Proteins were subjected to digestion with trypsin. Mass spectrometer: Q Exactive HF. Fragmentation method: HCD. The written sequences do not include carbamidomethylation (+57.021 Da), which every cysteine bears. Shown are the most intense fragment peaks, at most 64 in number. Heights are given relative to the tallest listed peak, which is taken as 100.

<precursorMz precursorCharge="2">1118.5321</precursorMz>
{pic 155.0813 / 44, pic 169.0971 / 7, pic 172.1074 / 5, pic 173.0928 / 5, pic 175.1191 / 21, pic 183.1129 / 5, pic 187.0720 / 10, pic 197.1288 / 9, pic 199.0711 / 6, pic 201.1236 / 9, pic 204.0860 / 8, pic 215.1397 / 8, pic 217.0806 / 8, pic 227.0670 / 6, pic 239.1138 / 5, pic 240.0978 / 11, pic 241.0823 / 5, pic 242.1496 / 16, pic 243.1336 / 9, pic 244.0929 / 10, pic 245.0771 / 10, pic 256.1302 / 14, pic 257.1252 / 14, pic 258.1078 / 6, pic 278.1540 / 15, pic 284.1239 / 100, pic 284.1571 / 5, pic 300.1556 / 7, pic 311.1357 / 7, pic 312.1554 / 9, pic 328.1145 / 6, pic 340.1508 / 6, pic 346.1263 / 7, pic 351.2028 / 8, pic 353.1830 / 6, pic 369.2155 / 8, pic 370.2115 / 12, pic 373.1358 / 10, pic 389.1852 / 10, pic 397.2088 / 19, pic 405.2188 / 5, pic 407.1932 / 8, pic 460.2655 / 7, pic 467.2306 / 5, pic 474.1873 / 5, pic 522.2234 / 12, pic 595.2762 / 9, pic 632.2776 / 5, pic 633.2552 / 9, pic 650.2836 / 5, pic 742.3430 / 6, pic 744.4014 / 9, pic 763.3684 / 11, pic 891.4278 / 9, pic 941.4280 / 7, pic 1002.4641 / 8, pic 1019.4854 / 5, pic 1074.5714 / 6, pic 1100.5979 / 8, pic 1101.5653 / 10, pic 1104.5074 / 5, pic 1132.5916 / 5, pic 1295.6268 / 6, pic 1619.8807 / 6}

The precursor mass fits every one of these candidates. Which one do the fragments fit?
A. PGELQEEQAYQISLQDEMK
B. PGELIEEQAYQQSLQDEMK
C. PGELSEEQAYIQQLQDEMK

Selected: C, PGELSEEQAYIQQLQDEMK.

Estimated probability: 0.99
Fragment ions:
284.1239 → b3+
155.0813 → b2+
397.2088 → b4+
242.1496 → int. IQ
278.1540 → y2+
256.1302 → a3+
257.1252 → int. QQ
522.2234 → y4+
370.2115 → int. IQQ
240.0978 → int. EQ-H2O
763.3684 → y6+
187.0720 → int. GE
389.1852 → y3-H2O+
373.1358 → int. QDE
245.0771 → int. DE
244.0929 → int. QD
201.1236 → int. LS
633.2552 → y5-NH3+
595.2762 → b6-H2O+
243.1336 → int. EL
891.4278 → y7+
369.2155 → a4+
215.1397 → int. EL-CO
217.0806 → int. SE
1002.4641 → y8-NH3+
407.1932 → y3+
941.4280 → b9+
300.1556 → int. GEL
346.1263 → int. SEE
1295.6268 → y10+
258.1078 → int. EQ
199.0711 → int. SE-H2O
227.0670 → int. DE-H2O
328.1145 → int. SEE-H2O
650.2836 → y5+
1019.4854 → y8+
474.1873 → int. SEEQ
632.2776 → y5-H2O+
183.1129 → int. LS-H2O